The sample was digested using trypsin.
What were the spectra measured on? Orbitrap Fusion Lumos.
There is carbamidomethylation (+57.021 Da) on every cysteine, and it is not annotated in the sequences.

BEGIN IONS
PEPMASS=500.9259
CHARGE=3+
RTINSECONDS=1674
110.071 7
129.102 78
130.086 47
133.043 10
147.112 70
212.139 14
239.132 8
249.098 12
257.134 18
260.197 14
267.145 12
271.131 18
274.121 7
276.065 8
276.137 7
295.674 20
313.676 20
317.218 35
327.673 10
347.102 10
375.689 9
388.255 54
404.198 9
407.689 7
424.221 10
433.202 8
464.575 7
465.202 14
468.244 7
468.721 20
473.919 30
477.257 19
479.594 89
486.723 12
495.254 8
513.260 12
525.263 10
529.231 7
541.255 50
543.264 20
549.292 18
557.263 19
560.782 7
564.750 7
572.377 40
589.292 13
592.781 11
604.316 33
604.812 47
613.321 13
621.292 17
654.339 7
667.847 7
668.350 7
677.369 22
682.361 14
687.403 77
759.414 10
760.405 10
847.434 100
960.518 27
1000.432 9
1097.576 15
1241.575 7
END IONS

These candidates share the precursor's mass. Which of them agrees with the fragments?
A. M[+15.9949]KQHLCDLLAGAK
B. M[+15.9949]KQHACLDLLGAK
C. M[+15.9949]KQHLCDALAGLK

C - M[+15.9949]KQHLCDALAGLK.

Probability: 0.99
Fragment assignments: 110.071 imm(H); 129.102 y1-H2O; 130.086 y1-NH3; 133.043 imm(C(cam)); 147.112 y1; 212.139 b2-CH4SO; 260.197 y2; 271.131 b4^2; 274.121 internal-LC; 276.065 internal-CD; 276.137 b2; 317.218 y3; 327.673 b5^2; 347.102 internal-CDA; 388.255 y4; 404.198 b3; 407.689 b6^2; 424.221 y8^2; 465.202 b7^2; 477.257 b4-CH4SO; 479.594 precursor-CH4SO^3; 495.254 precursor-NH3^3; 513.260 a4; 541.255 b4; 549.292 y10^2; 557.263 b9^2; 572.377 y6; 592.781 b10^2; 604.316 y11-H2O^2; 604.812 y11-NH3^2; 613.321 y11^2; 621.292 b11^2; 654.339 b5; 677.369 y12^2; 687.403 y7; 847.434 y8; 960.518 y9; 1000.432 b8; 1097.576 y10; 1241.575 b11